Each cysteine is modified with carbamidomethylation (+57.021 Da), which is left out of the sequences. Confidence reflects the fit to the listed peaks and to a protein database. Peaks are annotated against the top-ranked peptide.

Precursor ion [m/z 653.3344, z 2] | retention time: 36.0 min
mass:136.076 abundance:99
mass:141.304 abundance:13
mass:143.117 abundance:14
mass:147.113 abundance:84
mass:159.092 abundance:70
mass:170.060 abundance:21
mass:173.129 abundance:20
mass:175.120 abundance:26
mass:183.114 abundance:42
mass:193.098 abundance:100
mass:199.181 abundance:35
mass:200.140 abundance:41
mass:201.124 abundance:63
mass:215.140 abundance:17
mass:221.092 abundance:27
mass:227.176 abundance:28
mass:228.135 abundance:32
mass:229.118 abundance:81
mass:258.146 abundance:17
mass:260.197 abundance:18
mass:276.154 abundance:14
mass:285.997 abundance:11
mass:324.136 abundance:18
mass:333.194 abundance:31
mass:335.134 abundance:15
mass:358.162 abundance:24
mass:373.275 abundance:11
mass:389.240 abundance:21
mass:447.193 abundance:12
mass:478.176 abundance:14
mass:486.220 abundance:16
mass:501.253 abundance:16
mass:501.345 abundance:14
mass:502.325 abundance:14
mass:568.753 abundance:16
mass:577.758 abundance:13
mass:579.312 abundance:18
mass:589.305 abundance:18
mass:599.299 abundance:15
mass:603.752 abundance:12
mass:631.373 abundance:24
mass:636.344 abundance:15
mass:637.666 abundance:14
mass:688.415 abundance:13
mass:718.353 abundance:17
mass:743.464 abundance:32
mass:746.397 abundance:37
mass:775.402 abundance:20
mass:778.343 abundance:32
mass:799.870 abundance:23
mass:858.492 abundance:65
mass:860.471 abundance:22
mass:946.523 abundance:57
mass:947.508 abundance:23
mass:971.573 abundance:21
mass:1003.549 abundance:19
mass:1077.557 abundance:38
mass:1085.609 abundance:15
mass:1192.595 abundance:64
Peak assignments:
147.11: y1 +K
276.15: y2 +E
389.24: y3 +I
502.33: y4 +L
631.37: y5 +E
746.40: y6 +D
946.52: y8 +SL
1077.56: y9 +M
1192.60: y10 +D
229.12: b2 +ID
447.19: b4 +MS
258.15: y2-H2O
201.12: a2
358.16: int LDE
Candidate peptides:
1. IDMSLDELIEK: 0.99
Modifications: none
Elemental formula: C56H96N12O21S
Intensity explained: 32%
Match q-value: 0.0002

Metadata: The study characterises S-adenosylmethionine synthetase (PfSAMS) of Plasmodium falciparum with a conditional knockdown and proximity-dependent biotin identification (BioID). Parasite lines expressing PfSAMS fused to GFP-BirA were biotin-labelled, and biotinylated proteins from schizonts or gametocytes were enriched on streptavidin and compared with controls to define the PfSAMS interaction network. Protein cleavage by trypsin. Fragmentation by HCD.